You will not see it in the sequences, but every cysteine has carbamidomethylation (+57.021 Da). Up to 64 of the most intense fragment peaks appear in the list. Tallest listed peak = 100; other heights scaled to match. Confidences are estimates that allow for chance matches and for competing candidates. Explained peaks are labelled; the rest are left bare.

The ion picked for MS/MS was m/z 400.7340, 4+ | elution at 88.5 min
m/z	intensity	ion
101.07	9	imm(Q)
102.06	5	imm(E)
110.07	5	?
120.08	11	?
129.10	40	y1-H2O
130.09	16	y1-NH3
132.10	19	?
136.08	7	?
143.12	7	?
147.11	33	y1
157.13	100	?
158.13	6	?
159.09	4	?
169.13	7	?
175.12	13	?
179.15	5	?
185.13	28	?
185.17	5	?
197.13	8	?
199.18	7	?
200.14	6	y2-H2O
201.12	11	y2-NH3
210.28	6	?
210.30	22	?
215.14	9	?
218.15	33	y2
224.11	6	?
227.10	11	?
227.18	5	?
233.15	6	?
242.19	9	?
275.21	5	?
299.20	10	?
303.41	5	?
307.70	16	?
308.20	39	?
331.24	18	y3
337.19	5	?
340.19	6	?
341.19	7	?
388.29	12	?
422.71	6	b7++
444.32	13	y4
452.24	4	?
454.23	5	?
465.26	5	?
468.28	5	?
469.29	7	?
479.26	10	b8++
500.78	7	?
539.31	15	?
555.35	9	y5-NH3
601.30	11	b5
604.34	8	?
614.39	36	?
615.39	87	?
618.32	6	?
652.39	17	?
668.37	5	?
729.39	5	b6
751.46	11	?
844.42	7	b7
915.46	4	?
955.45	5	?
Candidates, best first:
- LRESDKDLAQLIAK (99%)
Matched intensity: 26%
Backbone bonds with an ion: 8 of 13
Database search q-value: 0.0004
Observed mass: 1598.907 Da
Stretches of unproven order: L1-D5, A9-Q10

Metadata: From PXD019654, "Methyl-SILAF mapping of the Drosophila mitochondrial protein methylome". The material is from Drosophila melanogaster. Cleavage enzyme: trypsin. Ions fragmented via HCD.